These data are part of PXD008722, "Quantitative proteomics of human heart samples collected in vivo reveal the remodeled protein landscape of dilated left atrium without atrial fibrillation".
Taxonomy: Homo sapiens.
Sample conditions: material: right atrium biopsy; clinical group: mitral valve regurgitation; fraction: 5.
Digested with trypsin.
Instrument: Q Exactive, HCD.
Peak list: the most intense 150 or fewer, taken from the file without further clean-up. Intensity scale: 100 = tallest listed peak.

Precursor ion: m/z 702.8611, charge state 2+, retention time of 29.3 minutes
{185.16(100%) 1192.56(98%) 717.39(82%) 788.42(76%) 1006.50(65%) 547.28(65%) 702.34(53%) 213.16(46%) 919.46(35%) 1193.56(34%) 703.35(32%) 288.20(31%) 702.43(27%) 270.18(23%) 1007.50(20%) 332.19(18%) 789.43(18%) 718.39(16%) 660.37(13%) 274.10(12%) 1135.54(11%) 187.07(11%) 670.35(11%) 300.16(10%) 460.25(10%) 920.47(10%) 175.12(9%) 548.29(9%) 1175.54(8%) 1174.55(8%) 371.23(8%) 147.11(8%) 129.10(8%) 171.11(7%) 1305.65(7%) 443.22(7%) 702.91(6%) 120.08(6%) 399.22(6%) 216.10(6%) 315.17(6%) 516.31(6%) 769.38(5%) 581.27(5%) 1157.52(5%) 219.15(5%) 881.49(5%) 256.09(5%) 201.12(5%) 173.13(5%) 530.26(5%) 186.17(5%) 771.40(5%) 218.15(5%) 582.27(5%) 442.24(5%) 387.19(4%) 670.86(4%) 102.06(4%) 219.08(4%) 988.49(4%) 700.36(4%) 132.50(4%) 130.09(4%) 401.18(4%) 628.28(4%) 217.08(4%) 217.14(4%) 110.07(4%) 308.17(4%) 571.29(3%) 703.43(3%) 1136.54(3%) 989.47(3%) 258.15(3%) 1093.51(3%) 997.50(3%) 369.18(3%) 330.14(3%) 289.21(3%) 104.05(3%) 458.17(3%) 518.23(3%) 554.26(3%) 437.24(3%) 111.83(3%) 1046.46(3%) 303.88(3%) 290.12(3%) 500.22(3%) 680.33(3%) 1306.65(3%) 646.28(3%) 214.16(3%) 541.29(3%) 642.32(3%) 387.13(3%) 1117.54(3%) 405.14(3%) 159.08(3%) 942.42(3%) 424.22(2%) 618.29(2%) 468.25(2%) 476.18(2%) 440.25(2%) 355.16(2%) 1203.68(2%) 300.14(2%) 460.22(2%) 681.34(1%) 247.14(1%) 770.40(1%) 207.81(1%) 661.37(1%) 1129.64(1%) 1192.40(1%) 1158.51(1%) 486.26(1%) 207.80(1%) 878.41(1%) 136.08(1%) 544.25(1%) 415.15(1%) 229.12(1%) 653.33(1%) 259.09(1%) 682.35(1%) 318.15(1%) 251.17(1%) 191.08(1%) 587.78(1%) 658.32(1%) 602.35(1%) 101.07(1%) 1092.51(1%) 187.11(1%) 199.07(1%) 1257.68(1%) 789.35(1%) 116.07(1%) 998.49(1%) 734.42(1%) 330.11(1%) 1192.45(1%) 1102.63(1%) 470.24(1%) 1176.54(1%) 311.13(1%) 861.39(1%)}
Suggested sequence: VLGESMAGISQNAK
Reliability: 0.99
PTMs: none | Intensity explained: 73% | Bond coverage: 13 of 13 | Source protein: Talin-2 (TLN2, Q9Y4G6) | Residues: 1404-1417 | Measured neutral mass: 1403.708 Da | Stretches of unproven order: none
Peak labels: imm. Q = 101.07; imm. E = 102.06; imm. M = 104.05; y1-H2O = 129.10; y1-NH3 = 130.09; y1 = 147.11; internal-GE-CO = 159.08; internal-LG = 171.11; a2 = 185.16; a2 13C = 186.17; internal-GE = 187.07; internal-SM-CO = 191.08; internal-ES-H2O = 199.07; y2-NH3 = 201.12; b2 = 213.16; b2 13C = 214.16; internal-SQ = 216.10; internal-ES = 217.08; y2 = 218.15; internal-SM = 219.08; internal-GES-H2O = 256.09; internal-GIS = 258.15; b3 = 270.18; internal-GES = 274.10; internal-SMA = 290.12; internal-LGE = 300.16; y3-NH3 = 315.17; internal-SQN = 330.14; y3 = 332.19; a4 = 371.23; internal-LGES = 387.19; b4 = 399.22; internal-SQNA = 401.18; internal-GESM = 405.14; y4-H2O = 442.24; y4-NH3 = 443.22; y4 = 460.25; b5-H2O = 468.25; b5 = 486.26; y5-NH3 = 530.26; y5 = 547.28; y5 13C = 548.29; y12-H2O^2 = 587.78; y13^2 = 653.33; y6 = 660.37; y7-NH3 = 700.36; y7 = 717.39; y7 13C = 718.39; y8-NH3 = 771.40; y8 = 788.42; y8 13C = 789.43; y9 = 919.46; y9 13C = 920.47; y10-H2O = 988.49; y10-NH3 = 989.47; y10 = 1006.50; y10 13C = 1007.50; y11-H2O = 1117.54; y11 = 1135.54; y11 13C = 1136.54; y12-H2O = 1174.55; y12-NH3 = 1175.54; y12-NH3 13C = 1176.54; y12 = 1192.56; y12 13C = 1193.56; y13 = 1305.65; y13 13C = 1306.65